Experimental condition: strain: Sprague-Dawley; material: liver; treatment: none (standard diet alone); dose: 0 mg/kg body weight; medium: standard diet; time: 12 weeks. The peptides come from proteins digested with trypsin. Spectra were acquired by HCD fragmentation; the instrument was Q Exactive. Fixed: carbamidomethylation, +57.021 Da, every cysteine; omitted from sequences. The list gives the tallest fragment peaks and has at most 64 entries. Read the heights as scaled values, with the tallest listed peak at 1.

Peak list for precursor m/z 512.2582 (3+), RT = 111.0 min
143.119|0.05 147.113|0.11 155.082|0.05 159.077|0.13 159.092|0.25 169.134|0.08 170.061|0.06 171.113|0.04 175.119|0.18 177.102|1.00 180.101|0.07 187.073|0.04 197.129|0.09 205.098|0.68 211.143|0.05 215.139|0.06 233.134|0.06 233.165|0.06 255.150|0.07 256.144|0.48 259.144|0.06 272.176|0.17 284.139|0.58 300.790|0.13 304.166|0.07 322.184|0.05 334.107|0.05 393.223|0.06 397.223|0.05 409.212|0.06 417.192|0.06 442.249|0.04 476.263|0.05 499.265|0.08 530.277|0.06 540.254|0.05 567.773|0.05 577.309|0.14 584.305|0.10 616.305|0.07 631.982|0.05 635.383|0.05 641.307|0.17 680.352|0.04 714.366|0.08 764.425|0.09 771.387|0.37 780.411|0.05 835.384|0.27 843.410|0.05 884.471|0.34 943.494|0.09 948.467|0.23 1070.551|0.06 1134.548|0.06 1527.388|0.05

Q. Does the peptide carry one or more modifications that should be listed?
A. Affirmative: oxidation on M10.

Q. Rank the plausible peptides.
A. GFVPWLGHTM[Oxidation]AFR
Posterior probability: 0.99

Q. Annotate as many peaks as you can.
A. 175.119 [y1], 322.184 [y2], 393.223 [y3], 540.254 [y4], 641.307 [y5], 835.384 [y7], 948.467 [y8], 1134.548 [y9], 567.773 [y9^2+], 616.305 [y10^2+], 205.098 [b2], 304.166 [b3], 476.263 [y4-64], 577.309 [y5-64], 714.366 [y6-64], 771.387 [y7-64], 884.471 [y8-64], 1070.551 [y9-64], 584.305 [y10-64^2+], 177.102 [a2], 143.119 [internal LG-28], 169.134 [internal VP-28], 171.113 [internal LG], 197.129 [internal VP], 256.144 [internal PW-28], 284.139 [internal PW], 397.223 [internal PWL], 530.277 [internal FVPW], 159.092 [Imm-W]

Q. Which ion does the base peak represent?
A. That peak, m/z 177.102, is a2: the first 2 residues (GF), charge 1+, minus CO.